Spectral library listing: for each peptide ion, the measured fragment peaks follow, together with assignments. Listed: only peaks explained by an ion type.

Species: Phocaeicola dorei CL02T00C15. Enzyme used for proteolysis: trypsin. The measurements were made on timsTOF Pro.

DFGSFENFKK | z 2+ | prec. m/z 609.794
235.108|608 = a2+;
263.102|139 = b2+;
320.124|242 = b3+;
422.278|208 = y3+;
450.235|214 = y7++;
478.746|387 = y8++;
536.319|231 = y4+;
538.233|87 = internal-FENF;
552.278|124 = y9++;
600.792|204 = precursor-H2O++;
601.292|278 = precursor-H2O++ M+1;
665.365|355 = y5+;
812.432|452 = y6+;
899.464|302 = y7+;
956.481|999 = y8+
Conf.: 99%